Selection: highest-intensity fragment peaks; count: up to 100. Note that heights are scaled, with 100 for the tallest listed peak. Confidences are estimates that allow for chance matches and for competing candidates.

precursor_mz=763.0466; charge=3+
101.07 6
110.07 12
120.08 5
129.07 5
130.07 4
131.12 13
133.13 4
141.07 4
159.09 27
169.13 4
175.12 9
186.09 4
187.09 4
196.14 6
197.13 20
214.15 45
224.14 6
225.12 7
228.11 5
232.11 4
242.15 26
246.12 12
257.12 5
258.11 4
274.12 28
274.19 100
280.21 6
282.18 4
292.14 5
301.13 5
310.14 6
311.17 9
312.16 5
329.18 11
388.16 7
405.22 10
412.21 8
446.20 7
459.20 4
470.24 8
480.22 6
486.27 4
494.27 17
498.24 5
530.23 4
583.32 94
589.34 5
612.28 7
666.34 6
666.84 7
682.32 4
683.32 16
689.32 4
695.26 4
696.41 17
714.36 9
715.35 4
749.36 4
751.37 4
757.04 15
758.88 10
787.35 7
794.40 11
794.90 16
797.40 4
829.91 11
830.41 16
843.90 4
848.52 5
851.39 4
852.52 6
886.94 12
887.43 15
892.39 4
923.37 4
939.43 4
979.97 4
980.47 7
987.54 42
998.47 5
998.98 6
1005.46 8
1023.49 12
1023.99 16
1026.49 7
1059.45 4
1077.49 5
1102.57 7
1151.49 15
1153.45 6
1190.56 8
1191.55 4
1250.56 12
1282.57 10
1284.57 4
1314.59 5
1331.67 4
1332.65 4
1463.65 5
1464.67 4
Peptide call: QLSWNAANATQDPGHLPPDVR
Conf.: 0.99
Could also be: none
Mods: none
Error: +1.7 ppm
Explained intensity: 69%
Backbone bonds with an ion: 14 of 20
Source protein: G-protein-signaling modulator 1 (GPSM1, Q86YR5)
Protein positions: 162-182
Organism: Homo sapiens
Neutral mass: 2286.118 Da
Order not shown by the fragments: Q1-L2, N8-A9, T10-Q11, P13-H15, P18-D19
Peak assignments: 101.07 a1+, 110.07 immonium H, 159.09 immonium W, 175.12 y1+, 186.09 int NA, 214.15 a2+, 224.14 b2-H2O+, 225.12 b2-NH3+, 242.15 b2+, 257.12 int NAA, 274.19 y2+, 292.14 int PGH, 301.13 int WN, 310.14 int PPD, 311.17 b3-H2O+, 312.16 b3-NH3+, 329.18 b3+, 388.16 int SWN, 405.22 int PGHL, 459.20 int SWNA, 486.27 y4+, 494.27 y9++, 498.24 b4-NH3+, 583.32 y5+, 612.28 b5-NH3+, 666.34 y12++, 666.84 y12++ iso1, 683.32 b6-NH3+, 696.41 y6+, 757.04 precursor-H2O+++, 758.88 y14++, 787.35 b15-H2O++, 794.40 y15++, 794.90 y15++ iso1, 829.91 y16++, 830.41 y16++ iso1, 843.90 b16-H2O++, 886.94 y17++, 887.43 y17++ iso1, 939.43 b9-NH3+, 979.97 y18++, 980.47 y18++ iso1, 987.54 y9+, 998.47 b19-H2O++, 1023.49 y19++, 1023.99 y19++ iso1, 1102.57 y10+, 1282.57 b12-H2O+, 1331.67 y12+

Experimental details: Sample source (organism): Homo sapiens. Conditions of this sample: extract: whole proteome; method: triplex SILAC (light/medium/heavy), basic reversed-phase fractionation, Q Exactive; silac mix: light DMSO, medium lenalidomide 1 uM, heavy lenalidomide 10 uM; fraction: 02. Proteolysis was carried out with trypsin. Method used for fragmentation: HCD.